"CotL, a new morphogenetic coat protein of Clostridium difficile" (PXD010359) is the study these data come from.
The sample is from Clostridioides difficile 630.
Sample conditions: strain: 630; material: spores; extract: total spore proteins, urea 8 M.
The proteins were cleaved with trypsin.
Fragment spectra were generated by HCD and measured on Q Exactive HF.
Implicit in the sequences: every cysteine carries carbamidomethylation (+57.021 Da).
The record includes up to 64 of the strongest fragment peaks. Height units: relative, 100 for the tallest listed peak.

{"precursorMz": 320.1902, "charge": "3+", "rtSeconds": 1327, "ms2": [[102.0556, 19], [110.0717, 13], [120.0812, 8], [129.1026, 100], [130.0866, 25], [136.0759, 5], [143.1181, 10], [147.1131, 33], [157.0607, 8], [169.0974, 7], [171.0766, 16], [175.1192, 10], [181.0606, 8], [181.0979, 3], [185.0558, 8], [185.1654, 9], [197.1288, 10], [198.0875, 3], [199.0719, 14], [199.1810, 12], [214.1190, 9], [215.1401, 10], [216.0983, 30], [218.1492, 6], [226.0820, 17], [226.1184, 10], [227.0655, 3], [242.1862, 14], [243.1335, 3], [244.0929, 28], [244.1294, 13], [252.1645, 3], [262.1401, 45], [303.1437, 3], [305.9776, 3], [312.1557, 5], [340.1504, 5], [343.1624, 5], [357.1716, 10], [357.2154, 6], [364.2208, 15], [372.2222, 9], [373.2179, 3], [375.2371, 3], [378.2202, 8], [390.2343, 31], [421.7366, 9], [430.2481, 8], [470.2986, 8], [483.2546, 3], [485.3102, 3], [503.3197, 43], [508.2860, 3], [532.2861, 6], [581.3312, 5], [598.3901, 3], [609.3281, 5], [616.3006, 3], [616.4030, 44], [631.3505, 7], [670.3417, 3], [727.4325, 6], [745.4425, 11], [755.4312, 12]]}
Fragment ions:
y1 +K	147.1131
y2 +D	262.1401
y3 +K	390.2343
y4 +L	503.3197
y4 2+	252.1645
y5 +L	616.4030
y6 +E	745.4425
y7 2+ +N	430.2481
b2 +VN	214.1190
b3 +E	343.1624
y1-H2O	129.1026
y1-NH3	130.0866
y2-H2O	244.1294
y3-H2O	372.2222
y4-H2O	485.3102
y5-H2O	598.3901
y6-H2O	727.4325
y6-H2O 2+	364.2208
y7-NH3 2+	421.7366
int LKD	357.2154
int LLKD	470.2986
imm. E	102.0556
Peptide call: VNELLKDK 99%
Mods: none | Elemental formula: C42H75N11O14 | Theoretical neutral mass: 957.5495 Da | Mass error: -0.8 ppm | Explained intensity: 56% | Backbone bonds with an ion: 7 of 7 | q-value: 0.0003 | From protein: Glycine--tRNA ligase beta subunit (glyS, Q182B8) | Residues: 622-629 | Organism: Clostridioides difficile | Order not shown by the fragments: none